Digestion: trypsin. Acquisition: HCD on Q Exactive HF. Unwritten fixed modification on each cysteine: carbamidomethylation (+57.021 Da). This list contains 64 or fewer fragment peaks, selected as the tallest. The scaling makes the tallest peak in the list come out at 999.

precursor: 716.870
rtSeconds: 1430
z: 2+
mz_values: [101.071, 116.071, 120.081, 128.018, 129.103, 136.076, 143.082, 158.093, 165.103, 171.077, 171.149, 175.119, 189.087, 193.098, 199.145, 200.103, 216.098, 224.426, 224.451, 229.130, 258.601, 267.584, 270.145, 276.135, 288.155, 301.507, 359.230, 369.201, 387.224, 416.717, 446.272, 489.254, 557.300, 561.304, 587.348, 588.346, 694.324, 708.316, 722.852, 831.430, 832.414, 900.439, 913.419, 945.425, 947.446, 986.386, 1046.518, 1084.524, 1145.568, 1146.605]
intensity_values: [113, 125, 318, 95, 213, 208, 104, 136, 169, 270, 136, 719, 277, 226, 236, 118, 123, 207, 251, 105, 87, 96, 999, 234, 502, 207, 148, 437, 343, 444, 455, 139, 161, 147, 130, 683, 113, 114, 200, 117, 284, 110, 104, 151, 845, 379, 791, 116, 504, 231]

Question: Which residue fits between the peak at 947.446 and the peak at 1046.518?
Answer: The difference is 99.072, which corresponds to valine (V), residue mass 99.068.

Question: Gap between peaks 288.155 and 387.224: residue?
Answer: Observed difference: 99.069. Matching residue: valine (V). Residue mass: 99.068.

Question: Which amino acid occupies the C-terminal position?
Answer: R, arginine.

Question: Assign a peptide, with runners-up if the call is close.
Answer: STVVVDEDGKVER
Estimated confidence: secure
Could also be: none in contention

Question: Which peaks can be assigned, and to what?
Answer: 175.119 [y1+], 588.346 [y5+], 832.414 [y7+], 416.717 [y7++], 947.446 [y8+], 1046.518 [y9+], 1145.568 [y10+], 189.087 [b2+], 288.155 [b3+], 387.224 [b4+], 158.093 [y1-NH3+], 171.077 [b2-H2O+], 270.145 [b3-H2O+], 359.230 [a4+], 171.149 [int(VV-CO)], 199.145 [int(VV)]